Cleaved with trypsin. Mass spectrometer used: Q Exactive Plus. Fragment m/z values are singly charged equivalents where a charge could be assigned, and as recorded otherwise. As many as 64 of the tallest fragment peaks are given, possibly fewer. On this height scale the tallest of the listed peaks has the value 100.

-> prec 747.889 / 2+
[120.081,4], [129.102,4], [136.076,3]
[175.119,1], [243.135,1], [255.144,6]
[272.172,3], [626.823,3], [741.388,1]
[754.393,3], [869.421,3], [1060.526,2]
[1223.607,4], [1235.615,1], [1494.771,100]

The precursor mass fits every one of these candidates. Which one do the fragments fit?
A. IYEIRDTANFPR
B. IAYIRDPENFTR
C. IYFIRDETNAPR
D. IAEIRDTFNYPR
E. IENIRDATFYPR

Choice E (IENIRDATFYPR).

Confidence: high, 99%
Peak annotations:
175.119,y1
272.172,y2
754.393,y6
869.421,y7
626.823,y10 2+
243.135,b2
741.388,b6
1060.526,b9
1223.607,b10
255.144,y2-NH3
1235.615,y10-NH3
1494.771,prec
120.081,Imm-F
136.076,Imm-Y